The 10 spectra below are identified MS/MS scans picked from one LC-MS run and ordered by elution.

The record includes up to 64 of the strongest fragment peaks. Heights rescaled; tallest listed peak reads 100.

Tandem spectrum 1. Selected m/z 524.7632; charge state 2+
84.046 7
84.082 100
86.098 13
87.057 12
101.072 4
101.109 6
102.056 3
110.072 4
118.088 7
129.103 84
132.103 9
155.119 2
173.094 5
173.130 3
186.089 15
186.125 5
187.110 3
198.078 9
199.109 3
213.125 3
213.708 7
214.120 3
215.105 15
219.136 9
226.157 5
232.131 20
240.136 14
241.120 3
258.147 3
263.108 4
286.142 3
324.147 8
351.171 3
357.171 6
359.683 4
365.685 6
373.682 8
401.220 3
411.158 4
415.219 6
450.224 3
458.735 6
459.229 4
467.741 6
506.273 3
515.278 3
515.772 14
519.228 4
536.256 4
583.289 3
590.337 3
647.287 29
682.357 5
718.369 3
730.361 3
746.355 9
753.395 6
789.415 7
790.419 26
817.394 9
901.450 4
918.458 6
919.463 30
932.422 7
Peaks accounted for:
y(1) 118.088
y(2) 232.131
b(5) 519.228
b(6) 647.287
b(6)^2 324.147
b(7) 746.355
b(7)^2 373.682
b(8) 817.394
y(2)-H2O 214.120
y(2)-NH3 215.105
y(3)-NH3 286.142
b(6)-CH4SO 583.289
b(7)-CH4SO 682.357
b(8)-CH4SO 753.395
a(1) 101.109
a(7) 718.369
Q-NH3 immonium 84.046
K-NH3 immonium 84.082
N immonium 87.057
Q immonium 101.072
Assignment: KM[+15.9949]AGDQVANV [confident]
PTMs: oxidation on M2 | Formula: C42H73N13O16S | Calculated mass: 1047.5019 Da | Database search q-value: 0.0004 | Protein: Serine/threonine-protein phosphatase 2A 65 kDa regulatory subunit A beta isoform (PPP2R1B, P30154) | Location: 539-548

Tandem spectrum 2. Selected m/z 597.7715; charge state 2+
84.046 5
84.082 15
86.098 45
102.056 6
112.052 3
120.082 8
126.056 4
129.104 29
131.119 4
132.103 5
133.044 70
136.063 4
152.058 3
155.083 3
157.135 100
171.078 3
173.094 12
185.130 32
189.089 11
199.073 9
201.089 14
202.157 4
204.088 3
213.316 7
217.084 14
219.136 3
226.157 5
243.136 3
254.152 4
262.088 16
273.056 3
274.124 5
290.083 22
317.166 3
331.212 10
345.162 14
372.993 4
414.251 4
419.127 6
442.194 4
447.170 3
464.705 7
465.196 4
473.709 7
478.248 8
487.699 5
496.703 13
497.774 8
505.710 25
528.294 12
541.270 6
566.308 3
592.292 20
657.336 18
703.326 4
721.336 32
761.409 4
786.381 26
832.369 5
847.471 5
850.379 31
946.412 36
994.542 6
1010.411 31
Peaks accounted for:
y(3) 331.212
y(4) 478.248
y(5) 592.292
y(6) 721.336
y(7) 850.379
b(4) 345.162
y(4)-CH4SO 414.251
y(5)-CH4SO 528.294
y(6)-CH4SO 657.336
y(6)-H2O 703.326
y(7)-CH4SO 786.381
y(7)-H2O 832.369
a(4) 317.166
E-H2O immonium 84.046
L/I immonium 86.098
E immonium 102.056
Assignment: GALCEENM[+15.9949]RGV [probable]
Protein: Elongation factor 2 (EEF2, P13639) | Location: 690-700

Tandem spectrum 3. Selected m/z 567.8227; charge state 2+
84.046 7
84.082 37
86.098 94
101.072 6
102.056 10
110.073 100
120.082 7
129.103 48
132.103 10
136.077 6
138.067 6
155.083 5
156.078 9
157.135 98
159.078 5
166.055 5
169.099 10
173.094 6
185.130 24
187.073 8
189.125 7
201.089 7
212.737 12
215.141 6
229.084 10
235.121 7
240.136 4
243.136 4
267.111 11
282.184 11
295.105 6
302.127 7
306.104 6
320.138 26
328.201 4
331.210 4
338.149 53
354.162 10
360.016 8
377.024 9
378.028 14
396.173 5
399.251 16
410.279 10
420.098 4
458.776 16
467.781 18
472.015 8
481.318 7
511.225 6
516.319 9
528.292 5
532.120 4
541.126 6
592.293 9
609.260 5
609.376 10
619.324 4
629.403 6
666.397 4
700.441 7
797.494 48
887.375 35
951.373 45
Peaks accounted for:
y(1) 132.103
y(2) 189.125
y(6) 516.319
y(7) 629.403
y(8) 700.441
y(9) 797.494
y(9)^2 399.251
y(10)^2 467.781
b(2) 201.089
b(3) 338.149
b(6) 619.324
b(3)-H2O 320.138
a(2) 173.094
internal AL-CO 157.135
internal PA 169.099
internal AL 185.130
internal HP 235.121
internal EH 267.111
internal PAL 282.184
internal KAGA 328.201
internal PALK 410.279
internal PALKA 481.318
E-H2O immonium 84.046
K-NH3 immonium 84.082
L/I immonium 86.098
E immonium 102.056
H immonium 110.073
Assignment: AEHPALKAGAGL [confident]
PTMs: none | Formula: C50H83N15O15 | Calculated mass: 1133.6193 Da | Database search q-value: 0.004 | Protein: Transcription factor SOX-21 (SOX21, Q9Y651) | Location: 106-117

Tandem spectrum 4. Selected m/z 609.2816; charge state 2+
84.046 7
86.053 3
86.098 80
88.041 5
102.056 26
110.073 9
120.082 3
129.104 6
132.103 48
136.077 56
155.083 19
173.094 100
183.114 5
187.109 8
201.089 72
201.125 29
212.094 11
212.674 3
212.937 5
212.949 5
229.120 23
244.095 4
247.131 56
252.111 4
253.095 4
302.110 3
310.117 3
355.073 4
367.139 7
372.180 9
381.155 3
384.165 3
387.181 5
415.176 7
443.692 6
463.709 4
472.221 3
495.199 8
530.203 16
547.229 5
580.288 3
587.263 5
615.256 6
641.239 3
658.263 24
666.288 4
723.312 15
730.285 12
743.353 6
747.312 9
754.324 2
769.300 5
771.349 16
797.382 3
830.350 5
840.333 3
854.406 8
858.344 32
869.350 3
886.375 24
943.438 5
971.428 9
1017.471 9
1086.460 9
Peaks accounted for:
y(1) 132.103
y(2) 247.131
y(7) 797.382
y(8) 854.406
y(9) 1017.471
b(2) 201.089
b(6) 615.256
b(7) 730.285
b(8) 858.344
b(9) 971.428
b(10) 1086.460
y(2)-H2O 229.120
b(8)-H2O 840.333
a(2) 173.094
a(6) 587.263
a(8) 830.350
a(9) 943.438
internal DQ 244.095
internal GGH 252.111
internal HD 253.095
internal GHD 310.117
internal GGHD 367.139
internal HDQ 381.155
internal YGGH 415.176
E-H2O immonium 84.046
L/I immonium 86.098
D immonium 88.041
E immonium 102.056
H immonium 110.073
Y immonium 136.077
Assignment: AEYGGHDQIDL [confident]
PTMs: none | Formula: C52H76N14O20 | Calculated mass: 1216.5360 Da | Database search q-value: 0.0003 | Protein: Cleavage and polyadenylation specificity factor subunit 6 (CPSF6, Q16630) | Location: 22-32

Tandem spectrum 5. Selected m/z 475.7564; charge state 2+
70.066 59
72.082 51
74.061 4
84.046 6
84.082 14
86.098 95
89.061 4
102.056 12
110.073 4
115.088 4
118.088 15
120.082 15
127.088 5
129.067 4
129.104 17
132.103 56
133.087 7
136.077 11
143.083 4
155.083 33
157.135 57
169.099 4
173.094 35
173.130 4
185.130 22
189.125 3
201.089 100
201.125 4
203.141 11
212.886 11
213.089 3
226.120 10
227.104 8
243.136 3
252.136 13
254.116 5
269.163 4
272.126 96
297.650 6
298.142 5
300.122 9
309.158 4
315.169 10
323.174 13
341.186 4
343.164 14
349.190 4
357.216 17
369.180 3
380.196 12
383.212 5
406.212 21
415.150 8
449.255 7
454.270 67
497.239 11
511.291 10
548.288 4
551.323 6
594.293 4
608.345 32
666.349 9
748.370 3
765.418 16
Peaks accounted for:
y(1) 132.103
y(2) 203.141
y(4) 357.216
y(5) 454.270
y(6) 511.291
y(7) 608.345
b(2) 201.089
b(3) 272.126
b(4) 343.164
b(6) 497.239
b(7) 594.293
b(9) 748.370
y(2)-H2O 185.130
b(3)-H2O 254.116
a(2) 173.094
a(4) 315.169
internal AA-CO 115.088
internal PG-CO 127.088
internal GA 129.067
internal AA 143.083
internal PG 155.083
internal AP 169.099
internal APG 226.120
internal PGP 252.136
internal GPPG 309.158
internal APGP 323.174
internal PGPP 349.190
internal EAAP 369.180
internal PGPPG 406.212
P immonium 70.066
E-H2O immonium 84.046
L/I immonium 86.098
E immonium 102.056
Assignment: AEAAPGPPGAL [confident]
PTMs: none | Formula: C42H67N11O14 | Calculated mass: 949.4869 Da | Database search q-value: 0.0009 | Protein: Arf-GAP with coiled-coil, ANK repeat and PH domain-containing protein 3 (ACAP3, Q96P50) | Location: 800-810

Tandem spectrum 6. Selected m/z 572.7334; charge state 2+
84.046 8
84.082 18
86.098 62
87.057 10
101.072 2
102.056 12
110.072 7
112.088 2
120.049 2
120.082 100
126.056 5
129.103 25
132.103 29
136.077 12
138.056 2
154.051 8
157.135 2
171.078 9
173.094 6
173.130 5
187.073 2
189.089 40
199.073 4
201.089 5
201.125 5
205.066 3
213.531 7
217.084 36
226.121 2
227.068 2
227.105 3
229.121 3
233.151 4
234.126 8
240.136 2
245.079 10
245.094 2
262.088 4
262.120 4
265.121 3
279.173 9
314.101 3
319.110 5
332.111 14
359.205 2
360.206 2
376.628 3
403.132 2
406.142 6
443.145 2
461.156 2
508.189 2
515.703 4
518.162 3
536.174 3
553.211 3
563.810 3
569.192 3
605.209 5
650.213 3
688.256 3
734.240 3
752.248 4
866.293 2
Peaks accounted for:
y(1) 132.103
y(2) 279.173
b(2) 217.084
b(3) 332.111
b(4) 461.156
b(6) 605.209
b(7) 752.248
b(8) 866.293
b(2)-H2O 199.073
b(3)-H2O 314.101
b(4)-H2O 443.145
b(7)-CH4SO 688.256
b(7)-H2O 734.240
a(2) 189.089
internal GM[+15.9949] 205.066
internal ED-H2O 227.068
internal NF-CO 234.126
internal ED 245.079
internal M[+15.9949]N 262.088
internal NF 262.120
internal GM[+15.9949]N 319.110
internal SGM[+15.9949]N 406.142
E-H2O immonium 84.046
L/I immonium 86.098
N immonium 87.057
E immonium 102.056
F immonium 120.082
Assignment: SEDESGM[+15.9949]NFL [confident]
PTMs: oxidation on M7 | Formula: C46H69N11O21S | Calculated mass: 1143.4390 Da | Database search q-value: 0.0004 | Protein: Cell division cycle-associated protein 7 (CDCA7, Q9BWT1) | Location: 106-115

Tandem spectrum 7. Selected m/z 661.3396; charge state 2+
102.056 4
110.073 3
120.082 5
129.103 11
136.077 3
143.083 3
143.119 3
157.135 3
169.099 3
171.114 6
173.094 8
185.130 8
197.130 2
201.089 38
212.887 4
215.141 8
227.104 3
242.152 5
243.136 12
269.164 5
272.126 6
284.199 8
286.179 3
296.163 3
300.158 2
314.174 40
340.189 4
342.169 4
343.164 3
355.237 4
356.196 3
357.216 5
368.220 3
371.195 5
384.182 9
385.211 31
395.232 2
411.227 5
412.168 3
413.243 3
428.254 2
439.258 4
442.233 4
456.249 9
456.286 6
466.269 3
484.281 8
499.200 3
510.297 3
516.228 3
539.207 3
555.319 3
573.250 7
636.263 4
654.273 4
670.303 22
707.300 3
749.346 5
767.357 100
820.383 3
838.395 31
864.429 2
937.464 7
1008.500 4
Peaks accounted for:
y(5) 516.228
y(6) 573.250
y(7) 670.303
y(8) 767.357
y(8)^2 384.182
y(9) 838.395
y(10) 937.464
y(11) 1008.500
b(2) 201.089
b(3) 314.174
b(4) 385.211
b(5) 484.281
b(6) 555.319
y(2)-H2O 171.114
y(8)-H2O 749.346
y(9)-H2O 820.383
b(3)-H2O 296.163
b(5)-H2O 466.269
a(2) 173.094
a(3) 286.179
a(4) 357.216
a(5) 456.286
internal LA-CO 157.135
internal AP 169.099
internal LA 185.130
internal EL-CO 215.141
internal AVA 242.152
internal EL 243.136
internal LAV 284.199
internal LAVA 355.237
internal ELAV 413.243
E immonium 102.056
H immonium 110.073
Assignment: AELAVAPPGCSHLG [probable]
Protein: Ubiquitin carboxyl-terminal hydrolase 22 (USP22, Q9UPT9) | Location: 14-27

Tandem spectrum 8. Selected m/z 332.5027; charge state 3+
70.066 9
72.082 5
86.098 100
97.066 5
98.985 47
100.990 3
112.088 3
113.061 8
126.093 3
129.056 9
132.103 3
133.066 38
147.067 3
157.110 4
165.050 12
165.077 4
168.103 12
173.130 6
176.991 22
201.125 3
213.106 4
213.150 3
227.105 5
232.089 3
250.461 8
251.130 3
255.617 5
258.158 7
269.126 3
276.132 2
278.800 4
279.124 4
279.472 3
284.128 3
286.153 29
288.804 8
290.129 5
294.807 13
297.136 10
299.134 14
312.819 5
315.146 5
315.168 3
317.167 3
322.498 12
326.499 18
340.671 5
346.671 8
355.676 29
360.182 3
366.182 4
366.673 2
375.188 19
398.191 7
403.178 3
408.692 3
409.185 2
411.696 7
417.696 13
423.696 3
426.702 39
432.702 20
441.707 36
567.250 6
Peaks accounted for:
y(1) 132.103
b(2) 286.153
b(5)^2 317.167
b(8)^2 432.702
y(2)-H2O 201.125
b(2)-NH3 269.126
b(8)-H2O^2 423.696
a(2) 258.158
p-H2O^3 326.499
internal GSS 232.089
L/I immonium 86.098
R-NH3 immonium 112.088
Assignment: RELSM[+15.9949]GSSL [probable]
PTMs: oxidation on M5 | Formula: C39H70N12O16S | Calculated mass: 994.4753 Da | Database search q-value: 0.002 | Protein: Leucine-rich repeat-containing protein 14 (LRRC14, Q15048) | Location: 287-295

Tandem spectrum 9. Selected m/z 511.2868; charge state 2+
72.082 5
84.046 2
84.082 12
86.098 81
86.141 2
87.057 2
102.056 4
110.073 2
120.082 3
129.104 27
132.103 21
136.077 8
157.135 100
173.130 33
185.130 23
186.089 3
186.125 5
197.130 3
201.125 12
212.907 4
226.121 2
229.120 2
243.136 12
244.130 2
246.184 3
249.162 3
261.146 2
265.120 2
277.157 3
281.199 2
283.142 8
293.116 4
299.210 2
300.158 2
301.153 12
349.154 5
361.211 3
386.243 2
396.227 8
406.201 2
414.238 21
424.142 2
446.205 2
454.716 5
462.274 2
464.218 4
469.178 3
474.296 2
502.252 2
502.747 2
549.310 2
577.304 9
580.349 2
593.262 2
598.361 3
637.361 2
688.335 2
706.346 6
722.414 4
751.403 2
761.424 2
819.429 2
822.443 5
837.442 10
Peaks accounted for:
y(1) 132.103
y(2) 261.146
y(6) 722.414
y(7) 837.442
b(2) 185.130
b(3) 300.158
b(6) 598.361
b(7) 761.424
y(2)-H2O 243.136
y(3)-H2O 406.201
y(7)-H2O 819.429
b(6)-H2O 580.349
a(2) 157.135
internal GK 186.125
internal LD-CO 201.125
internal LD 229.120
internal IY-CO 249.162
internal YE-CO 265.120
internal IY 277.157
internal YE 293.116
internal GKI 299.210
internal DGK 301.153
internal LDGK 414.238
internal GKIY 462.274
E-H2O immonium 84.046
K-NH3 immonium 84.082
L/I immonium 86.098
E immonium 102.056
Y immonium 136.077
Assignment: ALDGKIYEL [confident]
PTMs: none | Formula: C47H76N10O15 | Calculated mass: 1020.5492 Da | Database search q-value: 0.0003 | Protein: Rho GTPase-activating protein 5 (ARHGAP5, Q13017) | Location: 624-632

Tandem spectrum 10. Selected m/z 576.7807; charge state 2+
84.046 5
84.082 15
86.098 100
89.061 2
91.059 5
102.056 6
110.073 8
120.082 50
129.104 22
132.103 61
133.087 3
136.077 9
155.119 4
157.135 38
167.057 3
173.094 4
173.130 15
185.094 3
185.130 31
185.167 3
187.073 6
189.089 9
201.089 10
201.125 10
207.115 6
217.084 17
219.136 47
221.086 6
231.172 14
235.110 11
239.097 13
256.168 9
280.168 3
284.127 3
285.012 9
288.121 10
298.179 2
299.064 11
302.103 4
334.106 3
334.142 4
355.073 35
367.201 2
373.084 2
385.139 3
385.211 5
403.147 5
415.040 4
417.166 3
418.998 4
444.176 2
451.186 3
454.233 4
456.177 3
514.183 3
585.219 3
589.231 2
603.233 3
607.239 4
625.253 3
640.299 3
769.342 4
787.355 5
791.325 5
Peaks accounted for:
y(1) 132.103
y(2) 219.136
b(2) 185.130
b(3) 256.168
b(4) 385.211
b(8) 787.355
y(2)-H2O 201.125
b(4)-H2O 367.201
b(7)-H2O 640.299
b(8)-H2O 769.342
a(2) 157.135
internal AE-CO 173.094
internal GE 187.073
internal TD-CO 189.089
internal AE 201.089
internal FS-CO 207.115
internal TD 217.084
internal FS 235.110
internal DGE 302.103
internal GEF 334.142
internal ETDG 403.147
internal AETD 417.166
E-H2O immonium 84.046
L/I immonium 86.098
E immonium 102.056
F immonium 120.082
Assignment: ALAETDGEFSL [confident]
PTMs: none | Formula: C50H77N11O20 | Calculated mass: 1151.5346 Da | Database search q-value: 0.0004 | Protein: RNA helicase aquarius (AQR, O60306) | Location: 130-140

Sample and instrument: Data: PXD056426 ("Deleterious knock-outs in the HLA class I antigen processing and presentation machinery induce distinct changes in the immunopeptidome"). The biological source of the sample is Homo sapiens. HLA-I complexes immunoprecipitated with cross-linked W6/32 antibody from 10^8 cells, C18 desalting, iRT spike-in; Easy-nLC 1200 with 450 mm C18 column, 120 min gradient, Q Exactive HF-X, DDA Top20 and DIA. Sample details: strain: HAP1; material: cultured cells; extract: HLA class I immunopeptides (W6/32 immunoprecipitation). No protease step here; the peptides were measured undigested. Note that fragmentation was by HCD.